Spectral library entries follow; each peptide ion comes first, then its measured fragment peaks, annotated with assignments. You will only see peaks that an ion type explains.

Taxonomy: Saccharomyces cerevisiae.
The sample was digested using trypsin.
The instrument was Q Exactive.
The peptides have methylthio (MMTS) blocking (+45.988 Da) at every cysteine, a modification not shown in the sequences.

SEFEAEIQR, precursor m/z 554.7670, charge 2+
1) (84.045, 15) <E-H2O immonium>
2) (86.097, 80) <L/I immonium>
3) (101.071, 27) <Q immonium>
4) (102.055, 12) <E immonium>
5) (120.081, 100) <F immonium>
6) (175.119, 29) <y1+>
7) (189.086, 66) <a2+>
8) (199.070, 10) <b2-H2O+>
9) (217.081, 82) <b2+>
10) (249.121, 9) <int. EF-CO>
11) (277.118, 13) <int. EF>
12) (416.261, 15) <y3+>
13) (545.301, 27) <y4+>
14) (616.340, 84) <y5+>
15) (745.383, 61) <y6+>
16) (892.447, 74) <y7+>
Match confidence: 0.99

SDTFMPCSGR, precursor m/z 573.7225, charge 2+
1) (120.081, 89) <F immonium>
2) (175.118, 45) <y1+>
3) (232.140, 56) <y2+>
4) (286.103, 26) <b3-H2O+>
5) (565.220, 100) <y5+>
6) (696.256, 25) <y6+>
7) (843.320, 16) <y7+>
Match confidence: 0.99